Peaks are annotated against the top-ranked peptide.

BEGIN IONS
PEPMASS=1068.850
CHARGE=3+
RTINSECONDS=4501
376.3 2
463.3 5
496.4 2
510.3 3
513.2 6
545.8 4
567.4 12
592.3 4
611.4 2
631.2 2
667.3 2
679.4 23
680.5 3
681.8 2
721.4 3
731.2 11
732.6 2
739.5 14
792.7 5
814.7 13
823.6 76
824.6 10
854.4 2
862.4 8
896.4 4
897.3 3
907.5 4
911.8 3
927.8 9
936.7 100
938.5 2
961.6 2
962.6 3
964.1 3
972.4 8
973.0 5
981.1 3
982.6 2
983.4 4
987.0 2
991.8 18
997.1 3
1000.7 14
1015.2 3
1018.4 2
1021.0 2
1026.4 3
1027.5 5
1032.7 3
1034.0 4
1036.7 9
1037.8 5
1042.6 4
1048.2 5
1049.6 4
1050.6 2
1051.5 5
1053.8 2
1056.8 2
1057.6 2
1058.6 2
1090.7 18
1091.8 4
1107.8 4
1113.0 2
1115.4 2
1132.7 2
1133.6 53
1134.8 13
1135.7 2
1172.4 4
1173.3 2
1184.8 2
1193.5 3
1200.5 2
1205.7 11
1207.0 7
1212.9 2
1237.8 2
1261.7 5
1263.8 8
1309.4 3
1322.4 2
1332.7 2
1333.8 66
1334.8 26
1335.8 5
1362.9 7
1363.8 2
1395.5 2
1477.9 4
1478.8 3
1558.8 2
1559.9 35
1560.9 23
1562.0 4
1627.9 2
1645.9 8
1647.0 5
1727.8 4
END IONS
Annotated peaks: y1 at 376.3 | b6++ at 496.4 | y8++ at 567.4 | y4 at 679.4 | y4 M+1 at 680.5 | y11++ at 739.5 | y5 at 792.7 | y13-H2O++ at 814.7 | y13++ at 823.6 | y15-H2O++ at 927.8 | y15++ at 936.7 | b15++ at 972.4 | y16-H2O++ or b6 at 991.8 | y16++ at 1000.7 | y7 at 1036.7 | y7 M+1 at 1037.8 | b7 at 1090.7 | b7 M+1 at 1091.8 | y18++ at 1107.8 | y8 at 1133.6 | y8 M+1 at 1134.8 | y19++ at 1172.4 | b8 at 1205.7 | b20++ at 1263.8 | b9 at 1333.8 | b9 M+1 at 1334.8 | y11 at 1477.9 | y11 M+1 at 1478.8 | b11 at 1559.9 | b11 M+1 at 1560.9 | y13-H2O at 1627.9 | y13 at 1645.9 | y13 M+1 at 1647.0 | b13 at 1727.8
Likeliest peptide: [TMT6plex]-MEAK[Acetyl]MEVDQPEPADTQPEDISESK[TMT6plex], confident, 99%
Elemental formula: C129[13C]8H220N30[15N]2O51S2 | Monoisotopic mass: 3203.5256 Da | Matched intensity: 73% | Cleavages seen: 13 of 23 | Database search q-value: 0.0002 | Organism: Homo sapiens | Precursor neutral mass: 3203.528 Da | Order not fixed by the main ion series: M1-M5, P10-E11, P12-A13, D14-T15, E18-D19, S21-S23

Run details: The sample under study is from Homo sapiens. Cell lysates digested, acetyl-lysine peptides enriched with an antibody, TMT-10plex labelled with a pooled bridge channel, analysed by LC-MS/MS on an Orbitrap Fusion. Conditions of this sample: material: cells; health: high grade serous ovarian cancer; extract: acetyl-lysine peptide enrichment (acetylome); multiplexed conditions: cell line pairs (platinum-sensitive and resistant), carboplatin 8 h, 24 h or vehicle, plus bridge channel. Protease for the digest: trypsin. The peptide ions were fragmented by CID; the mass spectrometer was Orbitrap Fusion. The fragment scans are low resolution (about ±0.5 m/z).